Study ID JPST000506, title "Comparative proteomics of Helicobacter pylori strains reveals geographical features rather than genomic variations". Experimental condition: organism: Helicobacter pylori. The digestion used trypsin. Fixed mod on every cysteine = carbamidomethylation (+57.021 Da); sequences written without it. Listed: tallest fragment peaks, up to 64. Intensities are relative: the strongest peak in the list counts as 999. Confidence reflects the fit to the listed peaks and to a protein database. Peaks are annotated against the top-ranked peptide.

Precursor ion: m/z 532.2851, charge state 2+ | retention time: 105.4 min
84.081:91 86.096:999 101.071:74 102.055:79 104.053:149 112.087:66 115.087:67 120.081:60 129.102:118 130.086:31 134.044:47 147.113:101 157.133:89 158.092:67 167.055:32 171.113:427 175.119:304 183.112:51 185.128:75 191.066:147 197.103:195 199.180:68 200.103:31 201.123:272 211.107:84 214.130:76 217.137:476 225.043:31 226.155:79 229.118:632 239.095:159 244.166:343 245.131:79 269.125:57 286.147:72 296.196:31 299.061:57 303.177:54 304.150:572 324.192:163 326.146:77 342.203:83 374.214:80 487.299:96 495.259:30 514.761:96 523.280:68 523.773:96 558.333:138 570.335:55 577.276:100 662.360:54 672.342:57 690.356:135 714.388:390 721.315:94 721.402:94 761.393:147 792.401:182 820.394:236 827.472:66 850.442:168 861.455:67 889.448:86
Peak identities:
86.096  Imm-L/I
175.119  y1
197.103  b2-17
850.442  y7
761.393  b7
558.333  y5
690.356  b6
577.276  b5
487.299  y4
523.773  precursor-17^2+
721.402  y6
889.448  b8
374.214  y3
102.055  Imm-E
326.146  b3-17
214.130  b2
101.071  Imm-Q
286.147  y2-17
523.280  precursor-18^2+
158.092  y1-17
861.455  a8
112.087  Imm-R-17
672.342  b6-18
662.360  a6
303.177  y2
495.259  y8-17^2+
Candidate peptides:
  GREYALAQR 0.99
Monoisotopic mass: 1062.5570 Da
Precursor error: -1.3 ppm
Share of listed intensity explained: 37%
Bond coverage: 7 of 8
Protein's organism: Helicobacter pylori